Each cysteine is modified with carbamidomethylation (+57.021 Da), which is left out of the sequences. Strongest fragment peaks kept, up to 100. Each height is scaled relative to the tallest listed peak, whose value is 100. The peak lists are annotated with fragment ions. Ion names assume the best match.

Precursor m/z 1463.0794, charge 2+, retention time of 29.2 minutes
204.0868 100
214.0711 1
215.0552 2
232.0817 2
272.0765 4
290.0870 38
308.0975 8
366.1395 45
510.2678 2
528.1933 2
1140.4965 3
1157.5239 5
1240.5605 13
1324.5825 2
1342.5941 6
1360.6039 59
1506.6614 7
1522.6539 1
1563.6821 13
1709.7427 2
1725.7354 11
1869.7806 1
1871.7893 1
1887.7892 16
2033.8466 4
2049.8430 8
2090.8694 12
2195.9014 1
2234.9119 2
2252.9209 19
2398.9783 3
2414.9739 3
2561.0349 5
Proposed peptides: unknown
Measured neutral mass: 2924.144 Da

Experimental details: organism=Homo sapiens. The study examines how two DNA damaging agents, etoposide and hydroxyurea, change the phosphorylation of the NF-kB subunit RelA and its binding partners over time in U2OS cells. HA-tagged RelA was immunoprecipitated from cells treated for 30, 60 or 120 min or from DMSO controls, in three biological replicates, and phosphopeptides were quantified label-free. Anti-HA immunoprecipitation of HA-RelA from U2OS lysates, trypsin digestion, TiO2 phosphopeptide enrichment; nanoLC C18 80 min gradient on Q Exactive HF, DDA top 10; Progenesis QI label-free, MASCOT/Proteome Discoverer search. Sample conditions: strain: U2OS expressing HA-RelA; material: HA-RelA immunoprecipitate from cell lysate; genotype: stable HA-RelA expression; extract: TiO2 phosphopeptide enrichment; medium: DMEM with 10% fetal bovine serum. enzyme=trypsin. The mass spectrometer used was Q Exactive HF, with CID as the fragmentation method.